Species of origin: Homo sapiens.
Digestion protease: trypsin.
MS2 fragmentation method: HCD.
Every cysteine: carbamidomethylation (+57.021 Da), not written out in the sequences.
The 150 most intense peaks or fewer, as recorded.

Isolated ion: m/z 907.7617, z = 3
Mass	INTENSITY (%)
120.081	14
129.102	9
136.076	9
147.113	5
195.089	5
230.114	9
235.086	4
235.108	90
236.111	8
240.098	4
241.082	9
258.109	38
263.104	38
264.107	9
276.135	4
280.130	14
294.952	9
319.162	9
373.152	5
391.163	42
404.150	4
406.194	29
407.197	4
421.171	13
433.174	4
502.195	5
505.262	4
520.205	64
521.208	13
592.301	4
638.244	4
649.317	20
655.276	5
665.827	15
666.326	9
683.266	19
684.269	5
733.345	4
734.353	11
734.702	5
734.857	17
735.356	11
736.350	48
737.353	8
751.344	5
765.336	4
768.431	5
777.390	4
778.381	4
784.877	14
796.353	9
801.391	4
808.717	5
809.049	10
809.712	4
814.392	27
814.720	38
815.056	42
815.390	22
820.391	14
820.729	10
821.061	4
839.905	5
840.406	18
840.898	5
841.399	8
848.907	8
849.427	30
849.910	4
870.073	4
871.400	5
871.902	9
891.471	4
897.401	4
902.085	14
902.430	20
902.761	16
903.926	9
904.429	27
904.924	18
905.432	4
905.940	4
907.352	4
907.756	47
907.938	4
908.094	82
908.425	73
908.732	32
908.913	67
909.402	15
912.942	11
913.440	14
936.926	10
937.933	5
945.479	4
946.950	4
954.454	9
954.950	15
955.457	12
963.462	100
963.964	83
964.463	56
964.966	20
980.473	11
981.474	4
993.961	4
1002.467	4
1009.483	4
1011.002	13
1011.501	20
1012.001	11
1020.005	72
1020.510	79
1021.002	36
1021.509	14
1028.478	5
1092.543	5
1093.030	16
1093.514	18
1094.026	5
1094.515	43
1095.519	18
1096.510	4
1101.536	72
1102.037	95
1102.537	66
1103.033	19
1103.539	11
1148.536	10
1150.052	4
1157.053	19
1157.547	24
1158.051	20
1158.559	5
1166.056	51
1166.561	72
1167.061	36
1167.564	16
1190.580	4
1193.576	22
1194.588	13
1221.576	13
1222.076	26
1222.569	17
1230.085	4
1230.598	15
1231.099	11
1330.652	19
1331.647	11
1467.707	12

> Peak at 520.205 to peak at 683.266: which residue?
They sit 163.061 apart, and that matches tyrosine (Y) (residue mass 163.063).

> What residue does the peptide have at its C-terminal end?
The residue is lysine (K).

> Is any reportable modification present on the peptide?
No, nothing to report.

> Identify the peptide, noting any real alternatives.
DFQEYLTQQTHHVNMISGSVSGDK, almost certain

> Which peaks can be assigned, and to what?
963.462 = y18^2+, 1102.037 = y20^2+ M+1, 235.108 = a2, 963.964 = y18^2+ M+1, 908.094 = prec^3+ M+1, 1020.510 = y19^2+ M+1, 908.425 = prec^3+ M+2, 1101.536 = y20^2+, 1166.561 = y21^2+ M+1, 1020.005 = y19^2+, 1102.537 = y20^2+ M+2, 520.205 = b4, 964.463 = y18^2+ M+2, 1166.056 = y21^2+, 736.350 = y8, 907.756 = prec^3+, 1094.515 = y11, 391.163 = b3, 263.104 = b2, 258.109 = QE internal, 1167.061 = y21^2+ M+2, 849.427 = y9, 406.194 = y4, 904.429 = y17-NH3^2+, 1222.076 = b22-H2O^2+ M+1, 1157.547 = y21-H2O^2+ M+1, 1193.576 = y12, 1158.051 = y21-H2O^2+ M+2, 649.317 = y7, 964.966 = y18^2+ M+3, 1011.501 = y19-NH3^2+, 683.266 = b5, 1157.053 = y21-H2O^2+, 1330.652 = y13, 1103.033 = y20^2+ M+3, 1095.519 = y11 M+1, 840.406 = y16-NH3^2+, 904.924 = y17-NH3^2+ M+1, 734.857 = y14^2+ M+1, 1222.569 = b22-H2O^2+ M+2, 1093.030 = y20-NH3^2+, 1167.564 = y21^2+ M+3, 665.827 = y13^2+, 954.950 = y18-NH3^2+, 820.391 = y22^3+, 784.877 = y15^2+, 902.085 = prec-NH3^3+, 120.081 = imm. F, 913.440 = y17^2+ M+1, 1011.002 = y19-H2O^2+, 1221.576 = b22-H2O^2+, 521.208 = b4 M+1, 421.171 = QEY internal, 1194.588 = y12 M+1, 955.457 = y18-NH3^2+ M+1, 1467.707 = y14, 734.353 = y14^2+, 735.356 = y14^2+ M+2, 1331.647 = y13 M+1, 1012.001 = y19-NH3^2+ M+1, 980.473 = y10, 912.942 = y17^2+, 936.926 = b15^2+, 820.729 = y22^3+ M+1, 666.326 = y13^2+ M+1, 903.926 = y17-H2O^2+, 796.353 = b6, 871.902 = b14^2+ M+1, 264.107 = b2 M+1, 129.102 = y1-H2O, 136.076 = imm. Y, 319.162 = y3, 954.454 = y18-H2O^2+, 230.114 = TQ internal, 236.111 = a2 M+1, 848.907 = y16^2+, 737.353 = y8 M+1, 147.113 = y1, 871.400 = b14^2+, 373.152 = b3-H2O, 502.195 = b4-H2O, 1158.559 = y21-H2O^2+ M+3, 684.269 = b5 M+1, 1028.478 = b17-NH3^2+, 655.276 = a5, 1092.543 = y20-H2O^2+, 195.089 = y4-NH3^2+, 839.905 = y16-H2O^2+, 981.474 = y10 M+1, 240.098 = QE-H2O internal, 1230.085 = y22^2+, 821.061 = y22^3+ M+2, 905.940 = y17-NH3^2+ M+3, 897.401 = b7, 905.432 = y17-NH3^2+ M+2, 592.301 = y6, 276.135 = FQ internal, 407.197 = y4 M+1, 505.262 = y5